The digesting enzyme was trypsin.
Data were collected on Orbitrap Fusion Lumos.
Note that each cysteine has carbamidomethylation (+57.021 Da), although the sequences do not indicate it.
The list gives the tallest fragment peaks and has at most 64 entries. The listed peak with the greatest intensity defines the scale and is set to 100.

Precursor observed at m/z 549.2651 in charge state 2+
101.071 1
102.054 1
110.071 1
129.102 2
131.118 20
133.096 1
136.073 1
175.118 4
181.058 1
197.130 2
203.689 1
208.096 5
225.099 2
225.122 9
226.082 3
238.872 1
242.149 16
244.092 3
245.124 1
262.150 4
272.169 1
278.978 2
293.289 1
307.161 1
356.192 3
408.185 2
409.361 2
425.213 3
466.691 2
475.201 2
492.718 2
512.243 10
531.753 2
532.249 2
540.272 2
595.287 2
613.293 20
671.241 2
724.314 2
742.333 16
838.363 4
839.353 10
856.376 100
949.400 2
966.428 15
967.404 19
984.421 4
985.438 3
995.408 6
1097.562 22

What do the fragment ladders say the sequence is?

The precursor has m/z 549.2651 and charge 2+, which gives a neutral mass of 1096.516 Da.

The y series is read from the C-terminus and starts from water plus a proton (19.018):
y1 175.118: +156.100 = R
y2 262.150: +87.032 = S
y3 425.213: +163.063 = Y
y4 512.243: +87.030 = S
y5 613.293: +101.050 = T
y6 742.333: +129.040 = E
y7 856.376: +114.043 = N
Subtracting the last y ion from MH+: 241.15 = perhaps L/I + Q (order unknown)

We read the b series from the N-terminus, starting from a proton (1.007):
b2 242.149: +241.142 = perhaps L/I + Q (order unknown)
b3 356.192: +114.043 = N

Reading, N- to C-terminus: [241.142 Da]NETSYSR (unresolved stretches are given as masses).

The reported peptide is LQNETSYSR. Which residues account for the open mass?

Gap 241.142 -> LQ (241.143)
The whole peptide comes to 1096.515 Da, against 1096.516 measured.

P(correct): 99%
Ions assigned:
175.118 y1 +R
262.150 y2 +S
425.213 y3 +Y
512.243 y4 +S
613.293 y5 +T
742.333 y6 +E
856.376 y7 +N
492.718 y8 2+ +Q
242.149 b2 +LQ
356.192 b3 +N
245.124 y2-NH3
408.185 y3-NH3
838.363 y7-H2O
839.353 y7-NH3
966.428 y8-H2O
967.404 y8-NH3
225.122 b2-NH3
226.082 internal NE-H2O
244.092 internal NE
101.071 Q immonium
102.054 E immonium
136.073 Y immonium